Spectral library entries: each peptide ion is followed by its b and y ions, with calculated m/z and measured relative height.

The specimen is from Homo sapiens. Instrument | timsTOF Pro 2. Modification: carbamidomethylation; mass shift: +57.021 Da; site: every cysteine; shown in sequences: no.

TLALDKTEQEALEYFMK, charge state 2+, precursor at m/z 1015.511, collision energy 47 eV
mz:278.1533 rel:100.0 assignment:y2
mz:286.1761 rel:53.9 assignment:b3
mz:399.2602 rel:62.8 assignment:b4
mz:514.2872 rel:12.8 assignment:b5
mz:588.2850 rel:26.9 assignment:y4
mz:642.3821 rel:37.2 assignment:b6
mz:717.3276 rel:16.7 assignment:y5
mz:743.4298 rel:37.2 assignment:b7
mz:830.4117 rel:44.9 assignment:y6
mz:901.4488 rel:39.7 assignment:y7
mz:1000.5309 rel:37.2 assignment:b9
mz:1129.5735 rel:15.4 assignment:b10
mz:1158.5499 rel:37.2 assignment:y9
mz:1200.6107 rel:28.2 assignment:b11
mz:1287.5925 rel:93.6 assignment:y10
mz:1388.6403 rel:41.0 assignment:y11
mz:1442.7373 rel:14.1 assignment:b13
mz:1516.7352 rel:14.1 assignment:y12
mz:1605.8007 rel:35.9 assignment:b14

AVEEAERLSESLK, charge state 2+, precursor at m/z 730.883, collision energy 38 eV
mz:429.1980 rel:100.0 assignment:b4
mz:563.3035 rel:35.4 assignment:y5
mz:785.3788 rel:36.9 assignment:b7
mz:1114.5375 rel:16.9 assignment:b10
mz:1201.5696 rel:52.3 assignment:b11

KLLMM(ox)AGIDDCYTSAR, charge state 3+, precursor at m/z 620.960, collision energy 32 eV
mz:333.1881 rel:61.5 assignment:y3
mz:355.2704 rel:19.3 assignment:b3
mz:434.2358 rel:100.0 assignment:y4
mz:486.3109 rel:54.2 assignment:b4
mz:552.7750 rel:19.3 assignment:b10^2
mz:597.2991 rel:44.0 assignment:y5
mz:633.3463 rel:9.2 assignment:b5
mz:757.3298 rel:77.1 assignment:y6
mz:761.4048 rel:64.2 assignment:b7
mz:764.8459 rel:12.8 assignment:b13^2
mz:872.3567 rel:47.7 assignment:y7
mz:987.3837 rel:89.9 assignment:y8
mz:1104.5427 rel:9.2 assignment:b10

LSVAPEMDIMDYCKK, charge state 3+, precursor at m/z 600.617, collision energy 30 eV
mz:275.2078 rel:23.9 assignment:y2
mz:300.1918 rel:13.0 assignment:b3
mz:371.2289 rel:37.0 assignment:b4
mz:435.2384 rel:48.9 assignment:y3
mz:468.2816 rel:35.9 assignment:b5
mz:598.3018 rel:46.7 assignment:y4
mz:602.2640 rel:25.0 assignment:y9^2
mz:713.3287 rel:38.0 assignment:y5
mz:715.3116 rel:100.0 assignment:y11^2
mz:750.8302 rel:52.2 assignment:y12^2
mz:957.4532 rel:44.6 assignment:y7
mz:1072.4802 rel:75.0 assignment:y8
mz:1203.5206 rel:23.9 assignment:y9
mz:1332.5632 rel:44.6 assignment:y10
mz:1429.6160 rel:22.8 assignment:y11

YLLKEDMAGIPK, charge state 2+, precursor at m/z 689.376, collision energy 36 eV
mz:244.1656 rel:23.1 assignment:y2
mz:277.1547 rel:42.3 assignment:b2
mz:390.2387 rel:61.5 assignment:b3
mz:616.3487 rel:19.2 assignment:y6
mz:762.4033 rel:100.0 assignment:b6
mz:860.4182 rel:21.2 assignment:y8
mz:1021.5023 rel:61.5 assignment:b9
mz:1134.5863 rel:19.2 assignment:b10

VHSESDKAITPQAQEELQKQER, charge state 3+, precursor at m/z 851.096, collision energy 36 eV
mz:534.7697 rel:55.6 assignment:b10^2
mz:560.3151 rel:59.3 assignment:y4
mz:629.8229 rel:13.6 assignment:y10^2
mz:647.3253 rel:16.1 assignment:b12^2
mz:655.2682 rel:14.8 assignment:b6
mz:742.3786 rel:100.0 assignment:y12^2
mz:746.8732 rel:67.9 assignment:b14^2
mz:792.9025 rel:55.6 assignment:y13^2
mz:801.4577 rel:12.3 assignment:y6
mz:1050.0400 rel:24.7 assignment:y18^2
mz:1059.5430 rel:46.9 assignment:y8
mz:1060.5345 rel:70.4 assignment:b19^2
mz:1068.5320 rel:13.6 assignment:b10
mz:1158.0773 rel:18.5 assignment:y20^2
mz:1258.6385 rel:54.3 assignment:y10
mz:1364.6804 rel:12.3 assignment:b13
mz:1492.7390 rel:30.9 assignment:b14
mz:1697.8817 rel:27.1 assignment:y14

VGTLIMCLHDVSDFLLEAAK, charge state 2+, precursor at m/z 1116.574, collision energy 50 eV
mz:371.2289 rel:15.4 assignment:b4
mz:418.2296 rel:100.0 assignment:y4
mz:484.3130 rel:64.1 assignment:b5
mz:615.3535 rel:19.2 assignment:b6
mz:644.3978 rel:69.2 assignment:y6
mz:888.4681 rel:35.9 assignment:b8
mz:993.5251 rel:25.6 assignment:y9
mz:1025.5271 rel:30.8 assignment:b9
mz:1140.5540 rel:92.3 assignment:b10
mz:1207.6205 rel:61.5 assignment:y11
mz:1239.6224 rel:12.8 assignment:b11
mz:1326.6544 rel:30.8 assignment:b12
mz:1344.6794 rel:12.8 assignment:y12
mz:1457.7634 rel:37.2 assignment:y13
mz:1588.7498 rel:14.1 assignment:b14
mz:1617.7941 rel:65.4 assignment:y14

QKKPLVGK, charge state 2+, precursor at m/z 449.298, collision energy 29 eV
mz:303.2027 rel:78.5 assignment:y3
mz:385.2558 rel:10.8 assignment:b3
mz:416.2867 rel:26.9 assignment:y4
mz:513.3395 rel:100.0 assignment:y5
mz:641.4344 rel:67.7 assignment:y6
mz:751.4825 rel:11.8 assignment:b7
mz:769.5294 rel:31.2 assignment:y7

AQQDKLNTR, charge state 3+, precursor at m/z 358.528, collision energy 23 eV
mz:390.2096 rel:100.0 assignment:y3
mz:450.2327 rel:55.8 assignment:b8^2
mz:503.2936 rel:76.8 assignment:y4
mz:631.3886 rel:25.6 assignment:y5
mz:746.4155 rel:61.6 assignment:y6

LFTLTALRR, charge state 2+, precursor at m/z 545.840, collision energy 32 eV
mz:261.1598 rel:47.2 assignment:b2
mz:362.2074 rel:49.0 assignment:b3
mz:515.3412 rel:100.0 assignment:y4
mz:616.3889 rel:81.2 assignment:y5
mz:729.4730 rel:20.8 assignment:y6
mz:830.5207 rel:18.9 assignment:y7
mz:916.5615 rel:92.4 assignment:b8
mz:977.5891 rel:92.4 assignment:y8

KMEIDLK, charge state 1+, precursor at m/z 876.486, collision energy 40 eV
mz:260.1427 rel:32.4 assignment:b2
mz:375.2238 rel:10.5 assignment:y3
mz:389.1853 rel:63.8 assignment:b3
mz:488.3079 rel:75.2 assignment:y4
mz:502.2694 rel:100.0 assignment:b4
mz:617.3505 rel:29.5 assignment:y5
mz:730.3804 rel:79.1 assignment:b6

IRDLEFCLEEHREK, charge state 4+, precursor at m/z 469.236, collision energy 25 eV
mz:270.1924 rel:24.5 assignment:b2
mz:349.6826 rel:51.0 assignment:y5^2
mz:385.2194 rel:73.5 assignment:b3
mz:414.2039 rel:31.6 assignment:y6^2
mz:432.2565 rel:31.6 assignment:y3
mz:470.7460 rel:79.6 assignment:y7^2
mz:498.3035 rel:55.1 assignment:b4
mz:524.2682 rel:10.2 assignment:b8^2
mz:550.7613 rel:100.0 assignment:y8^2
mz:569.3154 rel:56.1 assignment:y4
mz:624.2955 rel:23.5 assignment:y9^2
mz:627.3461 rel:33.7 assignment:b5
mz:698.3580 rel:32.6 assignment:y5
mz:774.4145 rel:72.5 assignment:b6
mz:827.4006 rel:47.9 assignment:y6
mz:934.4451 rel:53.1 assignment:b7
mz:940.4847 rel:10.2 assignment:y7

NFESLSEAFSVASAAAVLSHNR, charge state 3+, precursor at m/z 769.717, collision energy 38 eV
mz:262.1186 rel:86.1 assignment:b2
mz:289.1619 rel:26.9 assignment:y2
mz:363.2063 rel:41.5 assignment:y6^2
mz:391.1612 rel:30.8 assignment:b3
mz:426.2208 rel:31.5 assignment:y3
mz:469.7620 rel:41.5 assignment:y9^2
mz:478.1932 rel:44.6 assignment:b4
mz:513.2528 rel:80.8 assignment:y4
mz:513.2780 rel:31.5 assignment:y10^2
mz:548.7965 rel:22.3 assignment:y11^2
mz:591.2773 rel:17.7 assignment:b5
mz:598.3307 rel:15.4 assignment:y12^2
mz:626.3369 rel:33.1 assignment:y5
mz:641.8467 rel:90.8 assignment:y13^2
mz:715.3810 rel:89.2 assignment:y14^2
mz:725.4053 rel:59.2 assignment:y6
mz:750.8995 rel:23.1 assignment:y15^2
mz:796.4424 rel:9.2 assignment:y7
mz:815.4208 rel:30.8 assignment:y16^2
mz:858.9368 rel:40.0 assignment:y17^2
mz:867.4796 rel:87.7 assignment:y8
mz:878.3890 rel:33.8 assignment:b8
mz:915.4789 rel:60.8 assignment:y18^2
mz:938.5167 rel:25.4 assignment:y9
mz:958.9949 rel:57.7 assignment:y19^2
mz:1023.5162 rel:39.2 assignment:y20^2
mz:1025.5487 rel:69.2 assignment:y10
mz:1096.5858 rel:100.0 assignment:y11
mz:1112.4895 rel:28.5 assignment:b10
mz:1195.6542 rel:67.7 assignment:y12
mz:1282.6863 rel:74.6 assignment:y13
mz:1429.7546 rel:21.5 assignment:y14
mz:1500.7917 rel:33.8 assignment:y15

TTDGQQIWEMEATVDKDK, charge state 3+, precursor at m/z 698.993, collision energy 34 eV
mz:318.1296 rel:86.9 assignment:b3
mz:390.2347 rel:31.6 assignment:y3
mz:503.2096 rel:97.4 assignment:b5
mz:518.7526 rel:26.3 assignment:y9^2
mz:583.2739 rel:73.7 assignment:y10^2
mz:604.3301 rel:55.3 assignment:y5
mz:631.2682 rel:57.9 assignment:b6
mz:705.3777 rel:100.0 assignment:y6
mz:744.3522 rel:29.0 assignment:b7
mz:776.4149 rel:73.7 assignment:y7
mz:946.9384 rel:89.5 assignment:y16^2
mz:1036.4979 rel:79.0 assignment:y9
mz:1165.5405 rel:63.1 assignment:y10
mz:1351.6199 rel:68.4 assignment:y11